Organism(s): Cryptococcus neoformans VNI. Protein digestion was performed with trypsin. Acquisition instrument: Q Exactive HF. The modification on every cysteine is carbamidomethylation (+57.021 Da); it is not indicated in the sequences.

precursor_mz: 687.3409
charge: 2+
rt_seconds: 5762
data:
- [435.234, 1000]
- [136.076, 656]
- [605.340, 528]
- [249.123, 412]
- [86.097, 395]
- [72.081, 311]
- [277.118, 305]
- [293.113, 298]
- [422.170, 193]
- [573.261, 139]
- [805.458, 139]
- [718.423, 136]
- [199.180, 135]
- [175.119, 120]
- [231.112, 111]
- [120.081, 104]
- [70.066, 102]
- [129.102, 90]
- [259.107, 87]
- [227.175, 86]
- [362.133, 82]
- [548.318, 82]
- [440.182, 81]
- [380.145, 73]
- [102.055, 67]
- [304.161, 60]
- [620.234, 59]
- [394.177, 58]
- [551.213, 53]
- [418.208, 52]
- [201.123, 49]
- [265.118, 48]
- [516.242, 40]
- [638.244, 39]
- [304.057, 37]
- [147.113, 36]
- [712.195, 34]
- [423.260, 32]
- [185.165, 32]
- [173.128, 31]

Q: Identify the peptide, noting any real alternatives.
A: EFYESLGIPYR
Match confidence: 99%

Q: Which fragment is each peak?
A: 70.066 (imm. P), 86.097 (imm. L/I), 102.055 (a1), 120.081 (imm. F), 136.076 (imm. Y), 173.128 (int. SL-CO), 175.119 (y1), 201.123 (int. SL), 249.123 (a2), 259.107 (b2-H2O), 265.118 (int. YE-CO), 277.118 (b2), 293.113 (int. YE), 362.133 (int. YES-H2O), 380.145 (int. YES), 418.208 (y3-NH3), 422.170 (b3-H2O), 435.234 (y3), 440.182 (b3), 548.318 (y4), 551.213 (b4-H2O), 605.340 (y5), 638.244 (b5-H2O), 718.423 (y6), 805.458 (y7)

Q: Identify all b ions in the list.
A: b2 and b3.

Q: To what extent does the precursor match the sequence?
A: The error is +0.7 ppm relative to the theoretical m/z of 687.3404.

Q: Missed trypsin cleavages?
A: Zero.